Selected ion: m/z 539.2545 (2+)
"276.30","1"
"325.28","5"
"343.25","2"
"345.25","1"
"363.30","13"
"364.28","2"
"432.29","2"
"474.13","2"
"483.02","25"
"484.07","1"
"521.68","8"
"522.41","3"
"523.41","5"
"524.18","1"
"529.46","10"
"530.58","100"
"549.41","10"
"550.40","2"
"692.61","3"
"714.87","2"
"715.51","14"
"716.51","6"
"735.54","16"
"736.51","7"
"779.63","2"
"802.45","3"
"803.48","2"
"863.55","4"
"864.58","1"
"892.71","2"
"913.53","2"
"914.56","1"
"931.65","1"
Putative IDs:
1. (+42.01)-ATQWWSEK, firm
Monoisotopic mass: 1076.4927 Da; Cleavages seen: 6 of 7; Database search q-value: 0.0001; Source protein: Uncharacterized protein (SELMODRAFT_143767, D8R5K8); Residues: 2-9; Protein's organism: Selaginella moellendorffii; Order not fixed by the main ion series: E7-K8
Peak annotations: 530.58: precursor-H2O++ | 483.02: y7++ | 735.54: y5 | 715.51: b5 | 363.30: y3 | 529.46: b4 | 549.41: y4 | 736.51: y5 M+1 | 716.51: b5 M+1 | 325.28: b3-H2O | 863.55: y6 | 802.45: b6 | 550.40: y4 M+1 | 913.53: b7-H2O | 343.25: b3 | 432.29: y6++ | 364.28: y3 M+1 | 803.48: b6 M+1 | 864.58: y6 M+1 | 276.30: y2

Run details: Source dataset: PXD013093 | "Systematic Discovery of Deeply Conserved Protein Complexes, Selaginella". Derived from Selaginella moellendorffii. Conditions of this sample: run type: fraction series; material: green tissue; extract: native protein extract, size exclusion chromatography; fraction: SEC fraction 26. The protein sample was treated with trypsin for digestion. Instrument: Orbitrap Fusion Lumos. MS2 resolution: low (0.5 m/z tolerance).